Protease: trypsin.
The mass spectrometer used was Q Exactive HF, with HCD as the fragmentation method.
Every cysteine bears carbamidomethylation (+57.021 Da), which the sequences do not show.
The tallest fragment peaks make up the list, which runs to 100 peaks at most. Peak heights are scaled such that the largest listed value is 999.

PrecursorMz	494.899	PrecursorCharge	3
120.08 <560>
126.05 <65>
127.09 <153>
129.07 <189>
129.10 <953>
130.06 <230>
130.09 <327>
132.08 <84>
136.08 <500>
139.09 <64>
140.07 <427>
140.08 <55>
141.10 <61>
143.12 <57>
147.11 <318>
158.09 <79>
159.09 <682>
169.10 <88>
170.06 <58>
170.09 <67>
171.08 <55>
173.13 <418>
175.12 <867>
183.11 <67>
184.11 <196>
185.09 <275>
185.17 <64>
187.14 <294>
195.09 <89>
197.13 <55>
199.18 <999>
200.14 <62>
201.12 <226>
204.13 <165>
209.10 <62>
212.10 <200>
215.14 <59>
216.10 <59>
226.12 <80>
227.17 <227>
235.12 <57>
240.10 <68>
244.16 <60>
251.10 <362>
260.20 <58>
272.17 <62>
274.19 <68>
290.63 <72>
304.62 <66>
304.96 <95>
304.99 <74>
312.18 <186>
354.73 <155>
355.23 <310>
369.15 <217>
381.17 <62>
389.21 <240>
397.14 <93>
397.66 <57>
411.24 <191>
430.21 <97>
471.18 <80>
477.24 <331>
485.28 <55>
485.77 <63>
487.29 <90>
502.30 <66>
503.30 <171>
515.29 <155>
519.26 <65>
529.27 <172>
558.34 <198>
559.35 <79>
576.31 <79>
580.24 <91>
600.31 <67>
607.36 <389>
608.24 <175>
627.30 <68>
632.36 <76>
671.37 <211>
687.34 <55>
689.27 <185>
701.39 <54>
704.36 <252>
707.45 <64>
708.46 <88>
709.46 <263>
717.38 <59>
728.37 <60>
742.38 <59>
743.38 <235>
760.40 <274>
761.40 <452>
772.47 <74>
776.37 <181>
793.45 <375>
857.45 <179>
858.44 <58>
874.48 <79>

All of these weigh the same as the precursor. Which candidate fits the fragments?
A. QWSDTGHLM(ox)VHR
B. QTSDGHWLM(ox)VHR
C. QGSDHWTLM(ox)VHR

The peptide is QTSDGHWLM(ox)VHR (B). The matched b and y ions number 4 for A, 6 for B and 4 for C.

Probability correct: 99%
Peak assignments:
mz,ion
158.09,y1-17
159.09,immonium W
175.12,y1
212.10,b2-18
304.62,b6-18(2+)
312.18,y2
397.66,b7-18(2+)
411.24,y3
471.18,b5-18
607.36,y5-64
608.24,b6-18
627.30,y10(2+)
671.37,y5
793.45,y6-64
857.45,y6